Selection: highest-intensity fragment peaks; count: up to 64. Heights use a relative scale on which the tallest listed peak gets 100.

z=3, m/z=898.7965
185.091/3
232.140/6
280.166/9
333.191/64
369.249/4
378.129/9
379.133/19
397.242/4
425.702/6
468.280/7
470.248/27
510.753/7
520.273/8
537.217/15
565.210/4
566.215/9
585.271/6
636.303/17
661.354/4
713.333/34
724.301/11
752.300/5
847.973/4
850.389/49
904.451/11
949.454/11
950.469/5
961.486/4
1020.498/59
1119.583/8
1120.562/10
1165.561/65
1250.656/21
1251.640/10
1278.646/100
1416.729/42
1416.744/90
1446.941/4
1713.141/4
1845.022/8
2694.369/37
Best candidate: VRELYQDGFGIPSLVAVHQDHTGR
ID confidence: 99%
Mods: none
Monoisotopic mass: 2693.3674 Da
Precursor error: +0.1 ppm
Explained intensity: 72%
Bond coverage: 14 of 23
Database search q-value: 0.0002
Order taken from the database: V1-Y5, Q6-D7, F9-G10, P12-L14, G23-R24
Labelled peaks: [(185.09, "int PS"), (232.14, "y2"), (333.19, "y3"), (397.24, "int PSLV"), (425.70, "y7 2+"), (468.28, "int PSLVA"), (470.25, "y4"), (510.75, "y9 2+"), (585.27, "y5"), (661.35, "b5"), (713.33, "y6"), (850.39, "y7"), (904.45, "b7"), (949.45, "y8"), (961.49, "b8"), (1020.50, "y9"), (1119.58, "y10"), (1165.56, "b10"), (1250.66, "a11"), (1251.64, "b23-H2O 2+"), (1278.65, "b11"), (1416.73, "y13"), (1845.02, "b17"), (2694.37, "precursor")]

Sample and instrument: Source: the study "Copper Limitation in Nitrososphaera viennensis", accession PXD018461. Organism of origin: Nitrososphaera viennensis EN76. Sample details: strain: EN76; material: cells; treatment: copper limitation (TETA chelator); time: 13 days; extract: TRIzol protein extract. The digesting enzyme was trypsin. The measurements were made on Q Exactive Plus. Note that fragments of known charge are reported as if singly charged.